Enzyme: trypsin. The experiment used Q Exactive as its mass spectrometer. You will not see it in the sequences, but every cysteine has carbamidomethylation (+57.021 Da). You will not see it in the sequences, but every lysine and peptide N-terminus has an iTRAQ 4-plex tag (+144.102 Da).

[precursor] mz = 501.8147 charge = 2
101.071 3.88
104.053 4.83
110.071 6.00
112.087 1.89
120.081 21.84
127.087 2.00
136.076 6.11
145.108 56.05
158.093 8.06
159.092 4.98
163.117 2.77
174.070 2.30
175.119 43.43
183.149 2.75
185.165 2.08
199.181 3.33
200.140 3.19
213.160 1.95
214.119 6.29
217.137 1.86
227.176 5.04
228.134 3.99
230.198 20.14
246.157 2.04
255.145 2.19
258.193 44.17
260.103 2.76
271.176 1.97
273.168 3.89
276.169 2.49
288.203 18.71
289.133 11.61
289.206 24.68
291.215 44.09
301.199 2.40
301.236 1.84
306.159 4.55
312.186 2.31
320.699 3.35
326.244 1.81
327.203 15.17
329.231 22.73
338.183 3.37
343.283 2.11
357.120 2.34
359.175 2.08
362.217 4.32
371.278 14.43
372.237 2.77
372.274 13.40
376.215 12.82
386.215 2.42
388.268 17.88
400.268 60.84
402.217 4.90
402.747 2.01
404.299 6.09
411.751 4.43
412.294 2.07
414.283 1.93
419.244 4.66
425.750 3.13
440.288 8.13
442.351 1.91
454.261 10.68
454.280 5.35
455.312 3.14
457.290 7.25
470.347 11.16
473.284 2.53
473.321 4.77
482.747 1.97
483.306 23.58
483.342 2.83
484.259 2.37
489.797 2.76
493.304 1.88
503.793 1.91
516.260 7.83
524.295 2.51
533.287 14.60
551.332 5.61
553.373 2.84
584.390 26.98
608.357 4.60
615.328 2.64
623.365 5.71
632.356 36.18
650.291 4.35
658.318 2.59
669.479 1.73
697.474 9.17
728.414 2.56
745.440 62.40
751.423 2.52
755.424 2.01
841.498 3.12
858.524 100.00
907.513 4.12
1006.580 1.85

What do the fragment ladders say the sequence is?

The neutral mass of the precursor (m/z 501.8147, 2+) is 1001.615 Da.

y series, reading in from the C-terminus, initial value water plus a proton (19.018):
y1 175.119: +156.101 = R
y2 306.159: +131.040 = M
y3 419.244: +113.085 = L/I
y4 533.287: +114.043 = N
y5 632.356: +99.069 = V
y6 745.440: +113.084 = L/I
Subtract the last y ion from the whole peptide (MH+): 257.18 = L/I with the terminal +144.10

b ladder from the N-terminus, baseline proton = 1.007:
b1 258.193: +257.186 = L/I with the terminal +144.10
b2 371.278: +113.085 = L/I
b3 470.347: +99.069 = V
b4 584.390: +114.043 = N
b5 697.474: +113.084 = L/I
What remains between the final b ion and the whole peptide (MH+, less water)? 287.14 = maybe M + R, or T + W; order not shown

LIVNLMR, calculated mass 1001.618 Da, is the peptide that was matched. The masses do not tell L from I, so that choice is not read from the ladders.

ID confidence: 99%
Fragment ions: Imm-M 104.053, Imm-R-NH3 112.087, tag ion 145.108, y1-NH3 158.093, y1 175.119, a1 230.198, b1 258.193, y2-NH3 289.133, y2 306.159, IVN internal 327.203, a2 343.283, NLM internal 359.175, b2 371.278, y3-NH3 402.217, y3 419.244, IVNL internal 440.288, a3 442.351, b3 470.347, parent-NH3 2+ 493.304, y4-NH3 516.260, y4 533.287, b4 584.390, y5-NH3 615.328, y5 632.356, a5 669.479, b5 697.474, y6-NH3 728.414, y6 745.440